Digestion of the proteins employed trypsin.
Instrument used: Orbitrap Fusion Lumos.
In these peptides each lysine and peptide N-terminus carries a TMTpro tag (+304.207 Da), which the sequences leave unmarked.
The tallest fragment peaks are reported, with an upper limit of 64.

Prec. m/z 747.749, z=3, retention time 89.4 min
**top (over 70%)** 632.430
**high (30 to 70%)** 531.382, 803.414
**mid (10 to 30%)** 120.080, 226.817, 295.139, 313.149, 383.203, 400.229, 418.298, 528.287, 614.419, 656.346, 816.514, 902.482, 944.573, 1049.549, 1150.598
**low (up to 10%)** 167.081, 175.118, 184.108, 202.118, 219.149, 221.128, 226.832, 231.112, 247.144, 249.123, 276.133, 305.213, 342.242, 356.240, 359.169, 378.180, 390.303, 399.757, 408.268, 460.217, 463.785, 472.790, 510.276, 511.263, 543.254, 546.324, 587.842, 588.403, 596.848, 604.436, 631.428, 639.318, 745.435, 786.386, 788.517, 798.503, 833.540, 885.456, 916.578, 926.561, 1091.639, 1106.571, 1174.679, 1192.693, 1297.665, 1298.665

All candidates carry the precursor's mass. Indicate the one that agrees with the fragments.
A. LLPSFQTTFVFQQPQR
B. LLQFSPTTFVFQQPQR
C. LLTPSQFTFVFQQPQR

The answer is LLTPSQFTFVFQQPQR, option C. Matched b and y ions per candidate: 12 for A, 12 for B and 16 for C.

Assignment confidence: 99%
Fragment assignments:
* 175.118 = y1+
* 400.229 = y3+
* 528.287 = y4+
* 656.346 = y5+
* 803.414 = y6+
* 902.482 = y7+
* 1049.549 = y8+
* 1150.598 = y9+
* 1297.665 = y10+
* 418.298 = b1+
* 531.382 = b2+
* 632.430 = b3+
* 816.514 = b5+
* 944.573 = b6+
* 1091.639 = b7+
* 1192.693 = b8+
* 383.203 = y3-NH3+
* 510.276 = y4-H2O+
* 511.263 = y4-NH3+
* 639.318 = y5-NH3+
* 786.386 = y6-NH3+
* 885.456 = y7-NH3+
* 614.419 = b3-H2O+
* 798.503 = b5-H2O+
* 926.561 = b6-H2O+
* 1174.679 = b8-H2O+
* 390.303 = a1+
* 604.436 = a3+
* 788.517 = a5+
* 916.578 = a6+
* 219.149 = int FV-CO
* 221.128 = int FT-CO
* 231.112 = int FT-H2O
* 247.144 = int FV
* 249.123 = int FT
* 276.133 = int QF
* 295.139 = int PSQ-H2O
* 313.149 = int PSQ
* 460.217 = int PSQF
* 120.080 = Imm-F
* 305.213 = whole tag
* 1298.665 = y10+ 13C